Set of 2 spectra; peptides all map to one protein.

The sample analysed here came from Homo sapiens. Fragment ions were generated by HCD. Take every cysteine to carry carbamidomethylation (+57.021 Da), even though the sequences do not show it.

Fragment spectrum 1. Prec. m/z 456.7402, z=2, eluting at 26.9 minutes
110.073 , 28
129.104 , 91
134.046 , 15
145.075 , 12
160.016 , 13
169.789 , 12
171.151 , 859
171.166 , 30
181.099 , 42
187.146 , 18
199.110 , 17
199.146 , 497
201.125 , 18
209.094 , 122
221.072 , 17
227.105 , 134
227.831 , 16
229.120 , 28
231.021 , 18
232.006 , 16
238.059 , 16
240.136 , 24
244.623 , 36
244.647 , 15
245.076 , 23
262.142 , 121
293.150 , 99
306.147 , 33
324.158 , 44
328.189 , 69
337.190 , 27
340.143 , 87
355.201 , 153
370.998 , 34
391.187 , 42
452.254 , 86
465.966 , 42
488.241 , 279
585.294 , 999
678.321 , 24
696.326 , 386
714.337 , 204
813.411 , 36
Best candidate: VVEPPEKD, probability 0.99
Annotated peaks: {"y(1)": 134.05, "a(2)": 171.15, "int. EP-CO": 199.11, "b(2)": 199.15, "int. VE-CO": 201.13, "int. EP-H2O": 209.09, "int. EP": 227.11, "int. VE": 229.12, "y(4) 2+": 244.62, "y(2)": 262.14, "y(5) 2+": 293.15, "int. EPP-H2O": 306.15, "int. EPP": 324.16, "b(3)": 328.19, "int. PEK-H2O": 337.19, "int. PEK": 355.20, "y(3)": 391.19, "int. PPEK": 452.25, "y(4)": 488.24, "y(5)": 585.29, "y(6)-H2O": 696.33, "y(6)": 714.34, "y(7)": 813.41}

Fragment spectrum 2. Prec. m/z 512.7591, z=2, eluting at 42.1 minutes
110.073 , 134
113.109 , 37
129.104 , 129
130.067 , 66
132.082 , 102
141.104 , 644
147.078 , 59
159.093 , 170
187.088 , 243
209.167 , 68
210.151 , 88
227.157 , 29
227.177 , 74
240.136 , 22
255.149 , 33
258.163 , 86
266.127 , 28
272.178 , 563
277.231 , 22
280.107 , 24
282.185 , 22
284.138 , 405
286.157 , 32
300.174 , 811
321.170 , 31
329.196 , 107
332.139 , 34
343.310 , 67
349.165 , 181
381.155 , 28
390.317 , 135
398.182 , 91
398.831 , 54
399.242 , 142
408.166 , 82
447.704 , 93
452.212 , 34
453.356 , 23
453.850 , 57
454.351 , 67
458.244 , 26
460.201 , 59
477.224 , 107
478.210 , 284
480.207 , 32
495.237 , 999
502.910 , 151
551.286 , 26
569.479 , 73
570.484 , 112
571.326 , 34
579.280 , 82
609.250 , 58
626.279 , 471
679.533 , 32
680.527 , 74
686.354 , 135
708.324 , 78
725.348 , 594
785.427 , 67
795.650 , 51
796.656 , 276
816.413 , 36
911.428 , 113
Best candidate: LWVMPNHQ, probability 0.99
Annotated peaks: {"Imm-H": 110.07, "y(1)": 147.08, "Imm-W": 159.09, "int. WV-CO": 258.16, "y(2)-H2O": 266.13, "a(2)": 272.18, "y(2)": 284.14, "int. WV": 286.16, "b(2)": 300.17, "int. PNH": 349.17, "y(3)-NH3": 381.16, "y(3)": 398.18, "b(3)": 399.24, "y(7)-NH3 2+": 447.70, "y(4)-H2O": 477.22, "y(4)-NH3": 478.21, "int. MPNH": 480.21, "y(4)": 495.24, "y(5)-NH3": 609.25, "y(5)": 626.28, "y(6)-NH3": 708.32, "y(6)": 725.35, "y(7)": 911.43}

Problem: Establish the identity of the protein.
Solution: Proline-rich acidic protein 1 (PRAP1, Q96NZ9).

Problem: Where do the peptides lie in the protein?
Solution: VVEPPEKD (49-56), LWVMPNHQ (128-135).

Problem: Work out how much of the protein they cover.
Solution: They cover 16 of 151 residues (11%).